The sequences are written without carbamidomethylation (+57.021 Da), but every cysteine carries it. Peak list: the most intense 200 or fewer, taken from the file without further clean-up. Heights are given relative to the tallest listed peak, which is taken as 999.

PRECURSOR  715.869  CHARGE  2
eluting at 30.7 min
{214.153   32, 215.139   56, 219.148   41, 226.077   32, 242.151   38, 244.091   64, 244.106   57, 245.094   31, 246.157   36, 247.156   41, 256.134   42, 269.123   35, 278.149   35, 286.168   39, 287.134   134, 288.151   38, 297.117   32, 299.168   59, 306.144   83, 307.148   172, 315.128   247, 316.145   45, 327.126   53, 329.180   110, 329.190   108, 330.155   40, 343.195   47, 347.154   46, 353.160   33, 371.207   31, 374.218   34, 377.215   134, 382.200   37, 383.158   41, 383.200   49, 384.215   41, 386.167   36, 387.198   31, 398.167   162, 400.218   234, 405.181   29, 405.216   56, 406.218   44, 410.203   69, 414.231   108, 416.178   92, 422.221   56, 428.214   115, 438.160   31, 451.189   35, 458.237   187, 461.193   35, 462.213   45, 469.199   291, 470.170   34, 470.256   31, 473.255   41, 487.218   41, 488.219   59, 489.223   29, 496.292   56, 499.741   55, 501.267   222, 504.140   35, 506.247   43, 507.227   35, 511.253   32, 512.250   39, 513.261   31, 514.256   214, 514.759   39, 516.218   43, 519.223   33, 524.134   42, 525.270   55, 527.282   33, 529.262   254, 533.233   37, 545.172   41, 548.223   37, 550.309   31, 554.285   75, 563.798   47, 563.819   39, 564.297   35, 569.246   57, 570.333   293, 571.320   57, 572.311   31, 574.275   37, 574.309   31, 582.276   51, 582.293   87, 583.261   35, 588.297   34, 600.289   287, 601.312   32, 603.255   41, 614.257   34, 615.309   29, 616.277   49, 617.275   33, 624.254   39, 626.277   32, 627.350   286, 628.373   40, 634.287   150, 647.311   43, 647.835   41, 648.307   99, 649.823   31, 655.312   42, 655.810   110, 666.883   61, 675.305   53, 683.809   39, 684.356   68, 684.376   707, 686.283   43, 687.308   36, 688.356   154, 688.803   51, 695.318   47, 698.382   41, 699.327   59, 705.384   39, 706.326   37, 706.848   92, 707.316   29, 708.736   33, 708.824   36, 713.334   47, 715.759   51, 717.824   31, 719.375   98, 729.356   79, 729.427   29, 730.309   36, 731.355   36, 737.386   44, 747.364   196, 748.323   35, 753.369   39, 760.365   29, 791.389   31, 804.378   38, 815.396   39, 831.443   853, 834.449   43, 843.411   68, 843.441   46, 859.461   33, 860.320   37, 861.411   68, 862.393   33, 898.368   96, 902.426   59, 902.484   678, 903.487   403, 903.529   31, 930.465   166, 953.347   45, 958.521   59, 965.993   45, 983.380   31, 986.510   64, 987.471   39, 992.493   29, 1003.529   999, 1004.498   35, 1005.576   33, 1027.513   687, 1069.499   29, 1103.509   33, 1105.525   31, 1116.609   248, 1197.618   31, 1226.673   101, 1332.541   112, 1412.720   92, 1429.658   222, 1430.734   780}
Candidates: {"GEGAITAFGGPVQAR": 0.99}
PTMs: none
Calculated monoisotopic mass: 1429.7314 Da
Explained intensity: 44%
Cleavages seen: 9 of 14
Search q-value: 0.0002
Protein match: Phosphonates import ATP-binding protein PhnC (phnC, Q9AB70)
Position in protein: 61-75
Species: Caulobacter vibrioides
Measured neutral mass: 1429.723 Da
Order taken from the database: G1-G3, P11-Q13, A14-R15
Explained peaks: 1003.53 (y10) | 831.44 (y8) | 1430.73 (precursor) | 684.38 (y7) | 902.48 (y9) | 903.49 (y9 13C) | 570.33 (y5) | 627.35 (y6) | 529.26 (b6) | 1116.61 (y11) | 315.13 (b4) | 400.22 (a5) | 501.27 (a6) | 747.36 (b8) | 287.13 (a4) | 428.21 (b5) | 729.36 (b8-H2O) | 410.20 (b5-H2O) | 861.41 (b10) | 244.09 (b3) | 986.51 (y10-NH3) | 299.17 (internal VQA) | 215.14 (internal IT) | 343.20 (internal GAIT) | 242.15 (internal GAI) | 804.38 (b9) | 246.16 (y2) | 297.12 (b4-H2O) | 511.25 (b6-H2O)

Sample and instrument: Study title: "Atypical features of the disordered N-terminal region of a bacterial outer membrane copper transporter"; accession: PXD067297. The sample originates from Caulobacter vibrioides NA1000. Recorded for this sample: strain: NA1000; medium: PYE. Peptides were produced with trypsin as the protease. The data come from timsTOF Pro.